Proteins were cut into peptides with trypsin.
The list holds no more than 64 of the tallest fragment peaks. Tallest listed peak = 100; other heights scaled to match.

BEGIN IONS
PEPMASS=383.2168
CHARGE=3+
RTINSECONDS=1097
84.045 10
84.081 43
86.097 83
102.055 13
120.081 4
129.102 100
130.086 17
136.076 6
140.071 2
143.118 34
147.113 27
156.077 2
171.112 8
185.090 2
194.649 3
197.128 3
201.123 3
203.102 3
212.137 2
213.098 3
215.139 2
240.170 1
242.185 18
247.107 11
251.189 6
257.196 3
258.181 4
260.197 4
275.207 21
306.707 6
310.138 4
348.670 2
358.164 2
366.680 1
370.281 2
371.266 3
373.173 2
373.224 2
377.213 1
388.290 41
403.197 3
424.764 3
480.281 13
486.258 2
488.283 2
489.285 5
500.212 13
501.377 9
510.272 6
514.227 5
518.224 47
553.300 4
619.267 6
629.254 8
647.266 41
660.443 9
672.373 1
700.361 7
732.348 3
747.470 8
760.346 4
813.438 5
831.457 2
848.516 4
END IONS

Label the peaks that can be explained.
y1 +K (147.113), y2 +K (275.207), y3 +L (388.290), y3^2+ (194.649), y4 +I (501.377), y4^2+ (251.189), y6^2+ +DE (373.224), b3 +(pyro)-QYK (403.197), b4 +D (518.224), b5 +E (647.266), b6 +I (760.346), y1-H2O (129.102), y1-NH3 (130.086), y2-H2O (257.196), y2-NH3 (258.181), y3-H2O (370.281), y3-NH3 (371.266), y5-H2O^2+ (306.707), b4-H2O (500.212), b5-H2O (629.254), a1 (84.045), a2 (247.107), a5 (619.267), precursor-H2O^3+ (377.213), int. LK (242.185), int. KDE (373.173), int. KDEI (486.258), K-NH3 immonium (84.081), L/I immonium (86.097), E immonium (102.055), Y immonium (136.076)

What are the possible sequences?
(pyro)-QYKDEILKK (secure, 99%)

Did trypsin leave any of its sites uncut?
Total missed: 2 (after K3 and K8).

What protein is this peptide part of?
dihydrolipoyllysine-residue succinyltransferase (SMACR_08326, A0A8S8ZL88), residues 229 to 237.